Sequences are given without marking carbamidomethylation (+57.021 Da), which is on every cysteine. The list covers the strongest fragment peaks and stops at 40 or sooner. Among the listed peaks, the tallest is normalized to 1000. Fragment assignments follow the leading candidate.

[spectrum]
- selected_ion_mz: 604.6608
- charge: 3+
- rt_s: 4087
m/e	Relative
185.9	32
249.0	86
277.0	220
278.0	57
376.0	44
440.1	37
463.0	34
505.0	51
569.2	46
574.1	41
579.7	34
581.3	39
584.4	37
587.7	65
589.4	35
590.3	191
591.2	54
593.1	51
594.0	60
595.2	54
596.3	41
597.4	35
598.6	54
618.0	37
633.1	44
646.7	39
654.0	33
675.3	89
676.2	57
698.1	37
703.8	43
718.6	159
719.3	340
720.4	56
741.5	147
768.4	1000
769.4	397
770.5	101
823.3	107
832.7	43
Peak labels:
mz,ion
505.0,y5
590.3,y11++
646.7,y12++ +I
675.3,y13++ +G
719.3,y14++ +S
768.4,y15++ +V
832.7,y16++ +E
277.0,b2 +FE
376.0,b3 +V
463.0,b4 +S
633.1,b6 +GI
249.0,a2
Top hit: FEVSGIPHLTILDASGR (confidence 98%)
Modifications: none
Error: +1.6 ppm
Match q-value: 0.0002
Measured neutral mass: 1810.961 Da
Order not fixed by the main ion series: P7-L12, D13-R17

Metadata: Proteins were subjected to digestion with trypsin. MS/MS fragmentation: CID. Fragment m/z values are accurate only to about 0.5.